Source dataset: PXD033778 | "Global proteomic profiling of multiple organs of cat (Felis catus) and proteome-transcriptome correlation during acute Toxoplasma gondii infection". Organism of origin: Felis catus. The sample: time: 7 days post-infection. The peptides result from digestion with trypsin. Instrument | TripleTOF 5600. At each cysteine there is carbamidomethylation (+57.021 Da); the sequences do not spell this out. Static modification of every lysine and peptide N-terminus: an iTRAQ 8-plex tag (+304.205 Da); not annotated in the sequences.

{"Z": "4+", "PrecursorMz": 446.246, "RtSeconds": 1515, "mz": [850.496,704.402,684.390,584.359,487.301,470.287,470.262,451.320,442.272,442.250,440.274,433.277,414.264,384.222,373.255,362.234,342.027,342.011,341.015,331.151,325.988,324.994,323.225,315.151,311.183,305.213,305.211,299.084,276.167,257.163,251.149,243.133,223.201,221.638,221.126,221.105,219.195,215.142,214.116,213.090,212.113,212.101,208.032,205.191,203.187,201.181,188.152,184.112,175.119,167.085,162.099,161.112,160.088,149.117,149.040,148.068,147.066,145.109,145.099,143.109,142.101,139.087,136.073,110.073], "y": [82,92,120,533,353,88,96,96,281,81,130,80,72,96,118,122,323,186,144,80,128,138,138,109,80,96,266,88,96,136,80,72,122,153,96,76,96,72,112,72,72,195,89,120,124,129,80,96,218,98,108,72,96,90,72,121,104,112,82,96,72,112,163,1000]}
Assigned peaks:
- imm. H, 110.07
- y1, 175.12
- b1^2, 221.64
- y2-NH3, 257.16
- whole tag, 305.21
- y3, 373.26
- b4-H2O^2, 384.22
- b1, 442.27
- y4, 487.30
- y5, 584.36
- b3, 684.39
Hits:
1. HLETFEHPNVVR (prob. 99%)
Modified residues: only the fixed ones | Explained intensity: 35% | Bond coverage: 6 of 11 | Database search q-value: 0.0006 | Measured neutral mass: 1780.955 Da | Stretches of unproven order: L2-E3, T4-H7